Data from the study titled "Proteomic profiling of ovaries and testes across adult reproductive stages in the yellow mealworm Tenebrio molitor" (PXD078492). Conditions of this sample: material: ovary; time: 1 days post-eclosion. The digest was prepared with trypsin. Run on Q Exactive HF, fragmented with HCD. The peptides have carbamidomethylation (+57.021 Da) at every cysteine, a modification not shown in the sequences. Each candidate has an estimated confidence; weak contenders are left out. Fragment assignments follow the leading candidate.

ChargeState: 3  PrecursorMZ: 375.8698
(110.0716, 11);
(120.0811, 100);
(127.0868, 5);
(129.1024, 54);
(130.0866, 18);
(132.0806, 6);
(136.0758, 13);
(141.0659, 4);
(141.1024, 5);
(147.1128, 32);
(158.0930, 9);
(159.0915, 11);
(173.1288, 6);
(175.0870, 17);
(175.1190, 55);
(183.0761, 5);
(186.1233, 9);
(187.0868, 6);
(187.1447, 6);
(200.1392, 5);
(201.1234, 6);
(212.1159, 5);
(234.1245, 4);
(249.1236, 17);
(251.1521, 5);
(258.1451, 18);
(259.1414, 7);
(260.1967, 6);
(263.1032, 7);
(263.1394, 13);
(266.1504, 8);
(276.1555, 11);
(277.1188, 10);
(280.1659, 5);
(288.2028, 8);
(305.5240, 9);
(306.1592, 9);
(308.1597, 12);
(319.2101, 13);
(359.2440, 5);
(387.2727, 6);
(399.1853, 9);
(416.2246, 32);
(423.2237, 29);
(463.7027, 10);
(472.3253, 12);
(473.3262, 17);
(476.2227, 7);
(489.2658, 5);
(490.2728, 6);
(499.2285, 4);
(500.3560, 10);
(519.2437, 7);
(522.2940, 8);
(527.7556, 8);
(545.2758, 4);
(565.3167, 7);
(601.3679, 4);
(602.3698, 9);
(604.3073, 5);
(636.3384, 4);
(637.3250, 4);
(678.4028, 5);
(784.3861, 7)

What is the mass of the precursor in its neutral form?
1124.588 Da, the result of (m/z minus 1.00728) times 3.

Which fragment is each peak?
* 147.1128 = y(1) +K
* 276.1555 = y(2) +E
* 423.2237 = y(3) +F
* 212.1159 = y(3)++
* 522.2940 = y(4) +V
* 637.3250 = y(5) +D
* 784.3861 = y(6) +F
* 604.3073 = b(5)
* 129.1024 = y(1)-H2O
* 130.0866 = y(1)-NH3
* 258.1451 = y(2)-H2O
* 186.1233 = a(2)
* 120.0811 = imm. F

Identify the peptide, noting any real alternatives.
- NVKFDVFEK [0.99]

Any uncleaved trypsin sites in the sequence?
Total missed: 1 (after K3).

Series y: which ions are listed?
y1, y2, y3, y4, y5 and y6.